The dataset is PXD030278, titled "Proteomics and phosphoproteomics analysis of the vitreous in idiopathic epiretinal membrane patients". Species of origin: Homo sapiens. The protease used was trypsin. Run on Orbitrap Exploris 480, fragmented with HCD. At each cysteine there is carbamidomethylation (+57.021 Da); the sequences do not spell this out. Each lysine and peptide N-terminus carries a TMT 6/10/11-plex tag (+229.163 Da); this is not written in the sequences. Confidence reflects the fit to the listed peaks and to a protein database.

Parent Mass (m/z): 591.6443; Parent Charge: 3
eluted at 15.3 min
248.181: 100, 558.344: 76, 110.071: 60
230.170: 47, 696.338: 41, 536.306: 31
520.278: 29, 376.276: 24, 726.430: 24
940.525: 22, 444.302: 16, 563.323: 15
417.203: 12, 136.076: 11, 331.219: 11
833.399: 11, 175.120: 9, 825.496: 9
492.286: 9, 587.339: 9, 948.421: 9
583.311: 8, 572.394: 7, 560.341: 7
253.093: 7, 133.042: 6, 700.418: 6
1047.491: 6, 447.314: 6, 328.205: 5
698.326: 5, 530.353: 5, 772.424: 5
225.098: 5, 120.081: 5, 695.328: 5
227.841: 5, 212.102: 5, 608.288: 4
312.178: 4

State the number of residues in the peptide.
Length: 11 residues.

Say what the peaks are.
- 558.344: b3
- 110.071: immonium H
- 230.170: intact tag
- 696.338: y3
- 536.306: y2
- 376.276: y1
- 726.430: b5
- 940.525: b7
- 444.302: b2
- 417.203: y4²⁺
- 331.219: b1
- 833.399: y4
- 825.496: b6
- 948.421: y5
- 253.093: int(DH)
- 133.042: immonium C(cam)
- 1047.491: y6
- 530.353: a3
- 225.098: int(DH-CO)
- 212.102: int(NP)
- 608.288: y8²⁺

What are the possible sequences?
  TINPAVDHCCK	99%

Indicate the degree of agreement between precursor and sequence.
Computed m/z 591.6444, giving -0.2 ppm error.